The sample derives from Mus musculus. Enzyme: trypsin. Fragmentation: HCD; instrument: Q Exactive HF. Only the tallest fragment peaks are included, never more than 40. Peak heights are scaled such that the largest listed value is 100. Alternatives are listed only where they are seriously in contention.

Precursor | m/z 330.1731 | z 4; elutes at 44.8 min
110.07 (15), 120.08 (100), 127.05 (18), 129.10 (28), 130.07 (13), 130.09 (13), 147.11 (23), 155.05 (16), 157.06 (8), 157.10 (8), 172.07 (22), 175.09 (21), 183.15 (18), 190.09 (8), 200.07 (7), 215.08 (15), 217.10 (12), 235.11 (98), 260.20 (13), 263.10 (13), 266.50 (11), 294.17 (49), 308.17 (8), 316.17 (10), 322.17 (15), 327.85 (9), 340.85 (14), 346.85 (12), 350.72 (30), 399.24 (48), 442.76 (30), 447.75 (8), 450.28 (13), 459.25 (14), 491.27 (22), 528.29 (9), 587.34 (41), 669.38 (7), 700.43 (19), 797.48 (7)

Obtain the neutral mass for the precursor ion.
The value is 1316.663 Da, the product of (m/z − 1.00728) and 4.

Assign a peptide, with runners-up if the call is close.
DFGNSPLHRFK
P(correct): 0.99

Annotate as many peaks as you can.
147.11 y1, 450.28 y3, 587.34 y4, 294.17 y4(2+), 700.43 y5, 350.72 y5(2+), 797.48 y6, 399.24 y6(2+), 266.50 y6(3+), 442.76 y7(2+), 528.29 y9(2+), 263.10 b2, 129.10 y1-H2O, 130.09 y1-NH3, 491.27 y8-NH3(2+), 235.11 a2, 172.07 GN internal, 110.07 Imm-H, 120.08 Imm-F

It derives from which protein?
Polypyrimidine tract-binding protein 2 (Ptbp2, Q91Z31), residues 430 to 440.